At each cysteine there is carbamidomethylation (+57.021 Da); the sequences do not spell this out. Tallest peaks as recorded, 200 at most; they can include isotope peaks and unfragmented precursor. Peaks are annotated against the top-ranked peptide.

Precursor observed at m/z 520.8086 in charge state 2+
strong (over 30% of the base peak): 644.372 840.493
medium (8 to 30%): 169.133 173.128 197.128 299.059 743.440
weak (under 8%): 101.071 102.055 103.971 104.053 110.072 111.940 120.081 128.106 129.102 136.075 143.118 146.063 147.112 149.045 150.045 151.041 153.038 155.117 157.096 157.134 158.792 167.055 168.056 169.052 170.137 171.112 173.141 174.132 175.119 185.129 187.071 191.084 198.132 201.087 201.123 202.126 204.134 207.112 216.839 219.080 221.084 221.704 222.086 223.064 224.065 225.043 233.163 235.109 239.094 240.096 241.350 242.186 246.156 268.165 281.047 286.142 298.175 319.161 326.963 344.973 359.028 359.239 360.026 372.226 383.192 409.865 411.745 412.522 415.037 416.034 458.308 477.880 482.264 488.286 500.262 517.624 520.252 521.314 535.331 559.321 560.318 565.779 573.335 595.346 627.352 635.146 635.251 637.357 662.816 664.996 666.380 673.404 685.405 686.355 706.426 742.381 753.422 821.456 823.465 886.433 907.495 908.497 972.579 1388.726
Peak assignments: 175.119 y1 +R; 246.156 y2 +A; 359.239 y3 +L; 458.308 y4 +V; 573.335 y5 +D; 644.372 y6 +A; 743.440 y7 +V; 372.226 y7++; 840.493 y8 +P; 201.123 b2 +TV; 298.175 b3 +P; 823.465 y8-NH3; 411.745 y8-H2O++; 173.128 a2; 143.118 internal-VA-CO; 157.134 internal-LA-CO; 169.133 internal-VP-CO; 171.112 internal-VA; 185.129 internal-LA; 187.071 internal-AD; 197.128 internal-VP; 268.165 internal-PVA; 286.142 internal-VAD; 383.192 internal-PVAD; 482.264 internal-PVADV; 595.346 internal-PVADVL; 170.137 internal-VP-CO isotope; 174.132 a2 isotope; 198.132 internal-VP isotope; 202.126 b2 isotope
Candidates, best first:
  TVPVADVLAR (prob. 99%)
Molecular formula: C46H81N13O14
Precursor mass error: +0.1 ppm
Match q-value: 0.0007
Protein's organism: Homo sapiens
Neutral mass: 1039.603 Da
Order not shown by the fragments: T1-V2

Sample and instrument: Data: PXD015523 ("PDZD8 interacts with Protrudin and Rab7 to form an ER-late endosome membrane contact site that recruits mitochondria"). Organism of origin: Homo sapiens. DSP-crosslinked HCT116 lysates; antibody pull-down on protein G magnetic beads, on-column trypsin digestion, C18 StageTips; 50 cm PepMap column, 140 min gradient, Q Exactive Plus, data-dependent top-10 HCD; MaxQuant/Andromeda peak lists. The sample: strain: HCT116; material: cells; treatment: DSP crosslinking; extract: immunoprecipitation, on-bead tryptic digest. Protease used: trypsin. Analysis was carried out on Q Exactive Plus. Fragment m/z values are singly charged equivalents where a charge could be assigned, and as recorded otherwise.